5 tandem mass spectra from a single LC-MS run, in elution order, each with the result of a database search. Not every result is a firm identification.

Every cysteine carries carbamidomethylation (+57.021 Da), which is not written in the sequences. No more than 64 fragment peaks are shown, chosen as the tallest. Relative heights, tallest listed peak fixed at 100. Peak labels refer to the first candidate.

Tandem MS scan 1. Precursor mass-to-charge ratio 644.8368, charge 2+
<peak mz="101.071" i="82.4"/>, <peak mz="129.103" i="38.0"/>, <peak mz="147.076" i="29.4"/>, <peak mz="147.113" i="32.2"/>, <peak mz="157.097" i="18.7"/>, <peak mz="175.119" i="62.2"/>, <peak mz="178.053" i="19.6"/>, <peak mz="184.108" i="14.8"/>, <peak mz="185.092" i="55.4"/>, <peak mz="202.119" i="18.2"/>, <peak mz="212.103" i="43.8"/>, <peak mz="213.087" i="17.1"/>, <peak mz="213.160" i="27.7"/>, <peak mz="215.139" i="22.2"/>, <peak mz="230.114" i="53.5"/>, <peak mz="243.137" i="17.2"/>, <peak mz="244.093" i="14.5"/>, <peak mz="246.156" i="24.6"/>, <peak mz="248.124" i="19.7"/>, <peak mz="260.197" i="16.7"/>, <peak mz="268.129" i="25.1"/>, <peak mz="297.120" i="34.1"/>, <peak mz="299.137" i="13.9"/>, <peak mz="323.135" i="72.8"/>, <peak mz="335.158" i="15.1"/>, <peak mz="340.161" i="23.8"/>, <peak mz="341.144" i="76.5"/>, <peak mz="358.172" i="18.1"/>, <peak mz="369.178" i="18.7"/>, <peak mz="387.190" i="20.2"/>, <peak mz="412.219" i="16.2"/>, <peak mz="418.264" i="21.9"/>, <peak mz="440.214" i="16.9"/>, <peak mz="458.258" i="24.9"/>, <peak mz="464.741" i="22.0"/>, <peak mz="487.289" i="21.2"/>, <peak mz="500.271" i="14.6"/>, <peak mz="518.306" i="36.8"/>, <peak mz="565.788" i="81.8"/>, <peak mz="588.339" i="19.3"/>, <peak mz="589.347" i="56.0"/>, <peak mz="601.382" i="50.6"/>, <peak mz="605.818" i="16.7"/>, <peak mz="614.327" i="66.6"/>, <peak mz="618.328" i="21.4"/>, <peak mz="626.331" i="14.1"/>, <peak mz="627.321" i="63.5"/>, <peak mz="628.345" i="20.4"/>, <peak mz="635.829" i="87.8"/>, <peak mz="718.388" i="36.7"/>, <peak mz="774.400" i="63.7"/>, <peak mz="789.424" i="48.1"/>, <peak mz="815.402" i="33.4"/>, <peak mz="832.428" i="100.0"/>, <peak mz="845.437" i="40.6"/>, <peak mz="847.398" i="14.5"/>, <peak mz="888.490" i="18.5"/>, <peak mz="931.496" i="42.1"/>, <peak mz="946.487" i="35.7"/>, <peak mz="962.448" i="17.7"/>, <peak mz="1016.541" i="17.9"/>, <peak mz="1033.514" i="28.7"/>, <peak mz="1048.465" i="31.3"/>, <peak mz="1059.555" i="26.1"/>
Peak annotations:
- y1 +R, 175.119
- y2 +A, 246.156
- y4 +TK(carb), 518.306
- y5 +A, 589.347
- y6 +E, 718.388
- y7 +N, 832.428
- y8 +V, 931.496
- y9 +Q, 1059.555
- b2 +QT, 230.114
- b3 +Q, 358.172
- y7-NH3, 815.402
- b2-H2O, 212.103
- b2-NH3, 213.087
- b3-H2O, 340.161
- b3-NH3, 341.144
- b4-NH3, 440.214
- a1, 101.071
- a2, 202.119
- precursor-H2O^2, 635.829
Call: QTQVNEATK(carb)AR
Confidence: 0.90

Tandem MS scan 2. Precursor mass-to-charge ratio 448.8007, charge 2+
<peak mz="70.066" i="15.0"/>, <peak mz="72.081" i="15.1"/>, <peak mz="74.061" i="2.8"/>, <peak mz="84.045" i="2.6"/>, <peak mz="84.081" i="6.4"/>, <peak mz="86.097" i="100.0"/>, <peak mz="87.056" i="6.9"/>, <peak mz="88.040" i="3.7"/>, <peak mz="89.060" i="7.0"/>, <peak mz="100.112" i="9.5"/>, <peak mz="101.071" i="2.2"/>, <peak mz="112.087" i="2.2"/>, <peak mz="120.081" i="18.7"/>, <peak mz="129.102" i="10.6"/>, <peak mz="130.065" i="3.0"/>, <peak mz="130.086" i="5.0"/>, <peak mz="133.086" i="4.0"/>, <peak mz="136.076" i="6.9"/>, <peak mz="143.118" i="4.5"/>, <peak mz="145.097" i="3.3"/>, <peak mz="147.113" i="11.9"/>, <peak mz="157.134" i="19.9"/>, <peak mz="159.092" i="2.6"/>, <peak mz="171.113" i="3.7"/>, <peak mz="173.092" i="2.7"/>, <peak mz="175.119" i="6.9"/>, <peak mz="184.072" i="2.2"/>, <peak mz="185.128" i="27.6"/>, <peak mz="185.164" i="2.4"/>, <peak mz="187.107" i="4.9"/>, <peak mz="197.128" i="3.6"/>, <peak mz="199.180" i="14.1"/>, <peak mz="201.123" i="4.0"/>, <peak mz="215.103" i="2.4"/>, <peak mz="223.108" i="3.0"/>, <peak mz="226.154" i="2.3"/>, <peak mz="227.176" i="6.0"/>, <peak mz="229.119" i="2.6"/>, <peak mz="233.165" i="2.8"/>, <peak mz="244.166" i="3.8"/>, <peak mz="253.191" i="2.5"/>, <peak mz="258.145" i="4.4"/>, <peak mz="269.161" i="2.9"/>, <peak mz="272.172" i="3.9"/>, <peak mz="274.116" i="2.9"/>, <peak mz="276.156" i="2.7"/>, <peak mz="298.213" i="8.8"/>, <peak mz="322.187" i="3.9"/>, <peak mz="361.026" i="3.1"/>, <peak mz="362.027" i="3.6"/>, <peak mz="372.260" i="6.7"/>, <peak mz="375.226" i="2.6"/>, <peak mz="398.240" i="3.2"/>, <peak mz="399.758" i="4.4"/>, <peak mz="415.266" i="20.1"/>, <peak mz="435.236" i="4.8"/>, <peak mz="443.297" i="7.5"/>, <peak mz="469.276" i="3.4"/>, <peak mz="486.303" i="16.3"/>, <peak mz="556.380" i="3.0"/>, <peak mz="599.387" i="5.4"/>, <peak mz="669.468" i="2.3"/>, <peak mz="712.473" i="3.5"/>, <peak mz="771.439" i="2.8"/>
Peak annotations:
- y1 +K, 147.113
- y3 +PK(carb), 415.266
- y4 +A, 486.303
- y5 +I, 599.387
- y6 +L, 712.473
- b2 +LA, 185.128
- b3 +L, 298.213
- y1-H2O, 129.102
- y1-NH3, 130.086
- y3-NH3, 398.240
- y4-NH3, 469.276
- a2, 157.134
- LI-CO internal, 199.180
- LI internal, 227.176
- PK(carb) internal, 269.161
- imm(P), 70.066
- imm(K-NH3), 84.081
- imm(L/I), 86.097
Call: LALIAPK(carb)K
Confidence: 0.90

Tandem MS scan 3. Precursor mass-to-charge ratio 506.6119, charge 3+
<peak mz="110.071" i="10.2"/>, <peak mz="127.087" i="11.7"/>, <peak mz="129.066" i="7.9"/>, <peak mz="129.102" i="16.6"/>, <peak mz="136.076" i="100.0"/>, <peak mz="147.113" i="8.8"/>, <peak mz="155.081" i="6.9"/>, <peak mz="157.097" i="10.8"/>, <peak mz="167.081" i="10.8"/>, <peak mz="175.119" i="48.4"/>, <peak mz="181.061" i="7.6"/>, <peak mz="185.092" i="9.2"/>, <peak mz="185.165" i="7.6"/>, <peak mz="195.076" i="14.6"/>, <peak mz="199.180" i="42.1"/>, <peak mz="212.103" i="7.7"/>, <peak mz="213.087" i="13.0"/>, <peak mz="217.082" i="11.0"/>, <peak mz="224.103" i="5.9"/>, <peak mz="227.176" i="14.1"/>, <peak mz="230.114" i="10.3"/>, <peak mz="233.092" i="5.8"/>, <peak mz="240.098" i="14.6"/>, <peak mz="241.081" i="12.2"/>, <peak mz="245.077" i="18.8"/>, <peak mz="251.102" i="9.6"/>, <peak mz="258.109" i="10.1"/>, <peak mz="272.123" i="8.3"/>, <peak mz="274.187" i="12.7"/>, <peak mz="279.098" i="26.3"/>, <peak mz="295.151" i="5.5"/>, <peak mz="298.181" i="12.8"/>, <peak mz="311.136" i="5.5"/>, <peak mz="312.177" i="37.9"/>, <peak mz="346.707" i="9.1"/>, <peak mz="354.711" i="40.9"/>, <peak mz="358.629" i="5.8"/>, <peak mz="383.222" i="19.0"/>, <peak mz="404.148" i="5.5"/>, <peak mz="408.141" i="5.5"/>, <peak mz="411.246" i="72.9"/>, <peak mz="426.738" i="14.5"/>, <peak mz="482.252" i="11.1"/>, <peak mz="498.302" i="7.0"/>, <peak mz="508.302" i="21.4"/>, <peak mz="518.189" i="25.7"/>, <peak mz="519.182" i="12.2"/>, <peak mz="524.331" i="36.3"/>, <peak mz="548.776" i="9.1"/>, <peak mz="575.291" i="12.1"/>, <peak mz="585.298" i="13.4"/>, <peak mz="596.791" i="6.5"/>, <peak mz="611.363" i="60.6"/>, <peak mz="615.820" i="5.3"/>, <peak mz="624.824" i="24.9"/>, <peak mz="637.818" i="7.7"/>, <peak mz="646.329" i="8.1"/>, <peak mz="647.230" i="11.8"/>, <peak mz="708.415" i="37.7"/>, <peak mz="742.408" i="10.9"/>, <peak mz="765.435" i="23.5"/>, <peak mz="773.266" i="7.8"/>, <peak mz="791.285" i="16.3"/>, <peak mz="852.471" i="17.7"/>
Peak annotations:
- y1 +K, 147.113
- y11^2, 596.791
- y12^2 +V, 646.329
- b2 +II, 227.176
- y1-H2O, 129.102
- y12-NH3^2, 637.818
- b11-NH3^2, 548.776
- a2, 199.180
Call: IIVGDATEKDASK(carb)K
Confidence: 0.25
Close rivals: IIVGDATEK(carb)DASKK, 0.10

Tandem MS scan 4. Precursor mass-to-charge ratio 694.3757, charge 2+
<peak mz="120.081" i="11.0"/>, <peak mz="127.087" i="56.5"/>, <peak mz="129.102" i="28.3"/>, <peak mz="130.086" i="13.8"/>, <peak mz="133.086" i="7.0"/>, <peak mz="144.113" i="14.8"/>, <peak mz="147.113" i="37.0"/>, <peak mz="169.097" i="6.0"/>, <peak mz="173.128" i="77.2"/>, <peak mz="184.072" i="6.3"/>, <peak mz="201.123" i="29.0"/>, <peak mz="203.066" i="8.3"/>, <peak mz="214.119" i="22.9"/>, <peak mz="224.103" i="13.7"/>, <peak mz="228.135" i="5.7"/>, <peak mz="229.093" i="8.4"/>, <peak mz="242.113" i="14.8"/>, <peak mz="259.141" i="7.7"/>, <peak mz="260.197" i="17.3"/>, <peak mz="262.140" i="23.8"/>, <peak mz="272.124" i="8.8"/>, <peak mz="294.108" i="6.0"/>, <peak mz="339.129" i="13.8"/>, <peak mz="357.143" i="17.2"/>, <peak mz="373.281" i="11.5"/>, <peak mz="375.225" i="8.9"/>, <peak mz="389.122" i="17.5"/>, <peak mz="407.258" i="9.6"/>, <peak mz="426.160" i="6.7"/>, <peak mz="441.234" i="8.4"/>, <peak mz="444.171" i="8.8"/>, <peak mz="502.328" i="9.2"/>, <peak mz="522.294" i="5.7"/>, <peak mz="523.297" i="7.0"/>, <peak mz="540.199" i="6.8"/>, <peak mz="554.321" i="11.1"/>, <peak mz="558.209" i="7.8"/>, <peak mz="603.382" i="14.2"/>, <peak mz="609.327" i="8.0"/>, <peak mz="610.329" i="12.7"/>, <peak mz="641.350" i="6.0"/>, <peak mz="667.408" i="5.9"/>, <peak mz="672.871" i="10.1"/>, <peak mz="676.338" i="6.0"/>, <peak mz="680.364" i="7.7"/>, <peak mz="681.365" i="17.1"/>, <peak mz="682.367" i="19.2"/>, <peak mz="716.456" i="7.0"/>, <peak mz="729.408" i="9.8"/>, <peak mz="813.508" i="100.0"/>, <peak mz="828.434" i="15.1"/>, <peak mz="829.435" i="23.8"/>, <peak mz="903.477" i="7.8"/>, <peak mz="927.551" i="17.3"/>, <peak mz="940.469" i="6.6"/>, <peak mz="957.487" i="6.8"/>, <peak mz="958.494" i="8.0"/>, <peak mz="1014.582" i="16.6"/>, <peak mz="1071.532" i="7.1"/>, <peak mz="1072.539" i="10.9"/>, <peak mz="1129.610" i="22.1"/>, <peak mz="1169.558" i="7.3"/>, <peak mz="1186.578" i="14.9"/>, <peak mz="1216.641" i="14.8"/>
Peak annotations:
- y1 +K, 147.113
- y2 +L, 260.197
- y3 +I, 373.281
- y4 +E, 502.328
- y6 +LT, 716.456
- y7 +P, 813.508
- y7^2, 407.258
- y8 +N, 927.551
- y9 +S, 1014.582
- y10 +D, 1129.610
- y11 +S, 1216.641
- b2 +K(carb)S, 259.141
- y1-H2O, 129.102
- y1-NH3, 130.086
- b2-NH3, 242.113
- b3-NH3, 357.143
- b4-NH3, 444.171
- a1, 144.113
- PLTE internal, 441.234
- PLTEI internal, 554.321
Call: K(carb)SDSNPLTEILK
Confidence: 0.80
Close rivals: (carb)-KSDSNPLTEILK, 0.10

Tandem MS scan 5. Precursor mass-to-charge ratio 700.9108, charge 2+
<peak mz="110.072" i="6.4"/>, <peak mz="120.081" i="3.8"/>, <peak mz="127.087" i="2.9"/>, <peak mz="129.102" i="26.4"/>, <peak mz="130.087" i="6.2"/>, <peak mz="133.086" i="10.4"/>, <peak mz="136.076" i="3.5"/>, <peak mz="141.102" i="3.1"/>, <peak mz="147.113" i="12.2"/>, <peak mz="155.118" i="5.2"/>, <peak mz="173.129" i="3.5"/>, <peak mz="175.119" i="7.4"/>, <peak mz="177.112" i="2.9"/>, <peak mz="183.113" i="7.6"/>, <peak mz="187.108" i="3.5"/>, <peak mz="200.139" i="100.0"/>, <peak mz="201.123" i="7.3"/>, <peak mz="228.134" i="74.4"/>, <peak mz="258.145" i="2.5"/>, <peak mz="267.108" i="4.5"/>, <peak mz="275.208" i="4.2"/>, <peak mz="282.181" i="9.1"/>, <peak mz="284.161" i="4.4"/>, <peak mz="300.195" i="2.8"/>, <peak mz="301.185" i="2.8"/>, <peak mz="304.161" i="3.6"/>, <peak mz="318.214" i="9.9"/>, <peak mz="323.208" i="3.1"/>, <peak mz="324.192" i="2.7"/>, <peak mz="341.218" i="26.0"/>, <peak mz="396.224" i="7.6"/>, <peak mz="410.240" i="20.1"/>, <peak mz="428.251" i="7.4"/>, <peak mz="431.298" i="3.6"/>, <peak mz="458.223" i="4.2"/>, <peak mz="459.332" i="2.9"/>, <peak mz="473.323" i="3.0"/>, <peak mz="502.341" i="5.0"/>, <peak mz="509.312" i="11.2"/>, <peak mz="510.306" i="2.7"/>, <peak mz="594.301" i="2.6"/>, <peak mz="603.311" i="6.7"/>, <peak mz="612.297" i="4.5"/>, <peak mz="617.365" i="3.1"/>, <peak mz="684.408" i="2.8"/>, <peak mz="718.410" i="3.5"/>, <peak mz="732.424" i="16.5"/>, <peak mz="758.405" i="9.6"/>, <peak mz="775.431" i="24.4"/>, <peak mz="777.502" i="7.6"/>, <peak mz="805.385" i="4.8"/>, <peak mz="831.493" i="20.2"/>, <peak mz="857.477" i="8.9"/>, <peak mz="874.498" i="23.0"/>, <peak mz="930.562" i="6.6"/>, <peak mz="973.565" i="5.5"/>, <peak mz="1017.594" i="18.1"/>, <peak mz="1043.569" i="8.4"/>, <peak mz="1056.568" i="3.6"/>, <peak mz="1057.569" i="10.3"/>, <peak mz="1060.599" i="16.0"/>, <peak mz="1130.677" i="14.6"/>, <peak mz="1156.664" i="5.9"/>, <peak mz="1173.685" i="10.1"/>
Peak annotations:
- y1 +K, 147.113
- y2 +K(carb), 318.214
- y3 +L, 431.298
- y5 +DA, 617.365
- y6 +T, 718.410
- y7 +G, 775.431
- y8 +V, 874.498
- y9 +V, 973.565
- y10 +S, 1060.599
- y11 +L, 1173.685
- b2 +NI, 228.134
- b3 +L, 341.218
- b4 +S, 428.251
- y1-H2O, 129.102
- y1-NH3, 130.087
- y2-NH3, 301.185
- y7-NH3, 758.405
- y8-NH3, 857.477
- y10-NH3, 1043.569
- y11-NH3, 1156.664
- b3-H2O, 323.208
- b3-NH3, 324.192
- b4-H2O, 410.240
- b5-H2O, 509.312
- a2, 200.139
- LS-CO internal, 173.129
- LS-H2O internal, 183.113
- SV internal, 187.108
- LS internal, 201.123
- VGT internal, 258.145
Call: NILSVVGTDALK(carb)K
Confidence: 0.90

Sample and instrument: The sample was prepared from Homo sapiens. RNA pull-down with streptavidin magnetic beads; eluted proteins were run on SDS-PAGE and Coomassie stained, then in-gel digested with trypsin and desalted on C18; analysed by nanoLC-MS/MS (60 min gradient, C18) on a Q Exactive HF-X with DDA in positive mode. Cleavage enzyme: trypsin. MS2 fragmentation method: HCD.